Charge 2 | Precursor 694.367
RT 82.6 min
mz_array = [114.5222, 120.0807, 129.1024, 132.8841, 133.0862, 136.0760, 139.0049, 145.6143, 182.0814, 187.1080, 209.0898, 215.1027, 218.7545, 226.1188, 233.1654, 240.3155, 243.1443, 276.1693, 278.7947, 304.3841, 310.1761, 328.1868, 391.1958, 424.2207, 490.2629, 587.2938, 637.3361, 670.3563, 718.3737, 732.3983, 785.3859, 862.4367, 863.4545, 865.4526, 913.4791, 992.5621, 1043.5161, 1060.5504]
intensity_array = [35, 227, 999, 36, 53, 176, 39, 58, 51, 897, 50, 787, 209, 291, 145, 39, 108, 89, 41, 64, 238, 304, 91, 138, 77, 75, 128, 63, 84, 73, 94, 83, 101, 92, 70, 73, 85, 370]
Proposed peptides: {"DVIFKDFVNKY": 0.99}
Mods: none
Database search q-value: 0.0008
Protein's organism: Homo sapiens
Neutral mass: 1386.719 Da
Marked peaks: 120.0807 F immonium | 136.0760 Y immonium | 182.0814 y1 | 187.1080 a2 | 215.1027 b2 | 243.1443 NK internal | 276.1693 FK internal | 310.1761 y2 | 328.1868 b3 | 391.1958 FKD internal | 424.2207 y3 | 490.2629 KDFV internal | 670.3563 y5 | 718.3737 b6 | 785.3859 y6 | 865.4526 b7 | 913.4791 y7 | 1043.5161 y8-NH3 | 1060.5504 y8

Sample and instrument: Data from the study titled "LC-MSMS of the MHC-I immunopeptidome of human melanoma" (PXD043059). The sample was prepared from Homo sapiens. Sample conditions: extract: MHC class I immunoprecipitated peptides. The peptides went into the measurement without being digested by a protease. Measurements were performed with orbitrap as the instrument.